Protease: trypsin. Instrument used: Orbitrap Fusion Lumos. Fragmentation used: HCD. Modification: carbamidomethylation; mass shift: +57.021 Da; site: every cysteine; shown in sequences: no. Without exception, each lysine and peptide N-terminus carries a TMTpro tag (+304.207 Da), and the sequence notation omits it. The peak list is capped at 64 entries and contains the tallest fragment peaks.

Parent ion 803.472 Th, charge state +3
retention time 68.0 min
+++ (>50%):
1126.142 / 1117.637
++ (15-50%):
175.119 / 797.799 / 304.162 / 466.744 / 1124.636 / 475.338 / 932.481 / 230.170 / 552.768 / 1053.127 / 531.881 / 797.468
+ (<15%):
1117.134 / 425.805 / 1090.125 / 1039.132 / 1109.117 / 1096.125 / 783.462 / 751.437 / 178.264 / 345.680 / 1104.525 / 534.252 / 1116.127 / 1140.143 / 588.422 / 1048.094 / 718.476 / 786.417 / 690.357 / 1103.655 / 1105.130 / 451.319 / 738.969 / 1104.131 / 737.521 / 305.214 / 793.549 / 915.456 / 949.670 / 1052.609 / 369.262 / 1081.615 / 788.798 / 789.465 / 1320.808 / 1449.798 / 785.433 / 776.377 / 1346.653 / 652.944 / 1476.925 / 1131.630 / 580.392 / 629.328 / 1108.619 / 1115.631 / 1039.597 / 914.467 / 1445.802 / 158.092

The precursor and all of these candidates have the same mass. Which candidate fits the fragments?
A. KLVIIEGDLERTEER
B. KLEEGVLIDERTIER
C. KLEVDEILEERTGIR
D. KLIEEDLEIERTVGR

Which one? A, KLVIIEGDLERTEER. Matching the b and y ions to the spectrum gives 21 for A, 7 for B, 5 for C and 6 for D.

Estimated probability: 99%
Assigned peaks:
| m/z | ion |
|---|---|
| 175.119 | y(1) |
| 304.162 | y(2) |
| 534.252 | y(4) |
| 690.357 | y(5) |
| 345.680 | y(5)(2+) |
| 932.481 | y(7) |
| 466.744 | y(7)(2+) |
| 1104.525 | y(9) |
| 552.768 | y(9)(2+) |
| 1346.653 | y(11) |
| 737.521 | b(1) |
| 369.262 | b(1)(2+) |
| 425.805 | b(2)(2+) |
| 949.670 | b(3) |
| 475.338 | b(3)(2+) |
| 531.881 | b(4)(2+) |
| 588.422 | b(5)(2+) |
| 652.944 | b(6)(2+) |
| 1476.925 | b(8) |
| 738.969 | b(8)(2+) |
| 1053.127 | b(13)(2+) |
| 158.092 | y(1)-17 |
| 914.467 | y(7)-18 |
| 915.456 | y(7)-17 |
| 797.468 | parent-18(3+) |
| 797.799 | parent-17(3+) |
| 305.214 | tag ion |